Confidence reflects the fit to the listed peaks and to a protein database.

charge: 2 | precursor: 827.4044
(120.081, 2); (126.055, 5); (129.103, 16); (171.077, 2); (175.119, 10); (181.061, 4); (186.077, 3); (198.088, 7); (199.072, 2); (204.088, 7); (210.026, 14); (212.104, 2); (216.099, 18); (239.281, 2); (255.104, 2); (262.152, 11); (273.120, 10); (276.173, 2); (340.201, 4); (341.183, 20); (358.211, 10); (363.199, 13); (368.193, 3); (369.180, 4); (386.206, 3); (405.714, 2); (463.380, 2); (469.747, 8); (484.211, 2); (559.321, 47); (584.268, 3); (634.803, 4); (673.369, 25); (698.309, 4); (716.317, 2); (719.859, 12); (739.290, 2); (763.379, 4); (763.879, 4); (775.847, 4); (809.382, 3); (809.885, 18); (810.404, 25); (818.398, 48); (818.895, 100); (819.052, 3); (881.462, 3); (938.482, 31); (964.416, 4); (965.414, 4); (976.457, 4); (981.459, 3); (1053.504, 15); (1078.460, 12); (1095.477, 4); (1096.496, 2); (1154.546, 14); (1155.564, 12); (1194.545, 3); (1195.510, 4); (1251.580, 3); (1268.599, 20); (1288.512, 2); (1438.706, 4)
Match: QSGINTDGAHNPVTSR
Confidence: confident
Modifications: none | Formula: C66H108N24O26 | Share of listed intensity explained: 73% | Bond coverage: 13 of 15 | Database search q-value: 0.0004 | Protein match: Creatinase (NEMVEDRAFT_v1g166808, A7S5W0) | Protein positions: 199-214 | Protein's organism: Nematostella vectensis | Neutral mass: 1652.794 Da | Peptide ends: one end was not made by the enzyme | Order not shown by the fragments: A9-H10, P12-V13
Marked peaks:
(120.081, 2) [n/a]; (126.055, 5) [n/a]; (129.103, 16) [n/a]; (171.077, 2) [n/a]; (175.119, 10) [y1]; (181.061, 4) [n/a]; (186.077, 3) [n/a]; (198.088, 7) [b2-H2O]; (199.072, 2) [b2-NH3]; (204.088, 7) [n/a]; (210.026, 14) [n/a]; (212.104, 2) [int NP]; (216.099, 18) [b2]; (239.281, 2) [n/a]; (255.104, 2) [n/a]; (262.152, 11) [y2]; (273.120, 10) [b3]; (276.173, 2) [n/a]; (340.201, 4) [n/a]; (341.183, 20) [n/a]; (358.211, 10) [a4]; (363.199, 13) [y3]; (368.193, 3) [b4-H2O]; (369.180, 4) [b4-NH3]; (386.206, 3) [b4]; (405.714, 2) [n/a]; (463.380, 2) [n/a]; (469.747, 8) [y9^2]; (484.211, 2) [n/a]; (559.321, 47) [y5]; (584.268, 3) [b6-NH3]; (634.803, 4) [y12^2]; (673.369, 25) [y6]; (698.309, 4) [b7-H2O]; (716.317, 2) [b7]; (719.859, 12) [y14^2]; (739.290, 2) [n/a]; (763.379, 4) [y15^2]; (763.879, 4) [y15^2 isotope]; (775.847, 4) [n/a]; (809.382, 3) [n/a]; (809.885, 18) [n/a]; (810.404, 25) [n/a]; (818.398, 48) [precursor-H2O^2]; (818.895, 100) [precursor-NH3^2]; (819.052, 3) [n/a]; (881.462, 3) [y8]; (938.482, 31) [y9]; (964.416, 4) [b10-NH3]; (965.414, 4) [b10-NH3 isotope]; (976.457, 4) [n/a]; (981.459, 3) [n/a]; (1053.504, 15) [y10]; (1078.460, 12) [b11-NH3]; (1095.477, 4) [b11]; (1096.496, 2) [n/a]; (1154.546, 14) [y11]; (1155.564, 12) [n/a]; (1194.545, 3) [n/a]; (1195.510, 4) [n/a]; (1251.580, 3) [y12-NH3]; (1268.599, 20) [y12]; (1288.512, 2) [n/a]; (1438.706, 4) [y14]

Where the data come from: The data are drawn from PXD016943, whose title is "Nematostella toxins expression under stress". The sample was sourced from Nematostella vectensis. Recorded for this sample: material: whole polyps (3 females pooled); strain: North Carolina population; treatment: control (20 °C, normal conditions). Digestion protease: trypsin. Instrument: Q Exactive, HCD.